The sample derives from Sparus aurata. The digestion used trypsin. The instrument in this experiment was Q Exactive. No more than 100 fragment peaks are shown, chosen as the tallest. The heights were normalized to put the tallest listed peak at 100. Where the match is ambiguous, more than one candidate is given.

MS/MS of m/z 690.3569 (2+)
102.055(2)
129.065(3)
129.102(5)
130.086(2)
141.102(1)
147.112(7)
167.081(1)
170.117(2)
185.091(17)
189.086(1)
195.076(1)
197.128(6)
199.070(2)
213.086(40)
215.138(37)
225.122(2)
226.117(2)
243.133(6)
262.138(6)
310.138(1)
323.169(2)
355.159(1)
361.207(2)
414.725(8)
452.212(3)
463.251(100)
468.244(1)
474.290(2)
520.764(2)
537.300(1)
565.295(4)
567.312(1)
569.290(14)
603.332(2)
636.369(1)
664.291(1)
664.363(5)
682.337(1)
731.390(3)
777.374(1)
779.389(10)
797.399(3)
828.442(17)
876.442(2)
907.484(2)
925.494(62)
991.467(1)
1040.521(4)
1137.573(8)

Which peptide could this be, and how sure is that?
* EIPDPPQELVDK: 99%

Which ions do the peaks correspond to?
463.251 -> y8^2+, 925.494 -> y8, 213.086 -> int PD, 215.138 -> a2, 185.091 -> int PD-CO, 828.442 -> y7, 569.290 -> y10^2+, 414.725 -> y7^2+, 1137.573 -> y10, 147.112 -> y1, 262.138 -> y2, 243.133 -> b2, 664.363 -> int PPQELV, 129.102 -> y1-H2O, 565.295 -> int PPQEL, 1040.521 -> y9, 452.212 -> int PPQE, 731.390 -> y6, 130.086 -> y1-NH3, 907.484 -> y8-H2O, 225.122 -> b2-H2O, 520.764 -> y9^2+, 102.055 -> a1, 474.290 -> y4, 603.332 -> y5, 361.207 -> y3, 226.117 -> int PQ, 323.169 -> int PPQ, 777.374 -> b7, 355.159 -> int PQE, 310.138 -> int PDP, 682.337 -> int PQELVD, 664.291 -> int PDPPQE, 468.244 -> int PQEL, 567.312 -> int PQELV

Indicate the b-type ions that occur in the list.
b2 and b7.

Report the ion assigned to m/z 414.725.
m/z 414.725 = y7^2+; the last 7 residues (PQELVDK), charge 2+.

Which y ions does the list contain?
y1, y2, y3, y4, y5, y6, y7, y8, y9 and y10.

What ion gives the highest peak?
mz=463.251; ion=y8^2+; description=the last 8 residues (PPQELVDK), charge 2+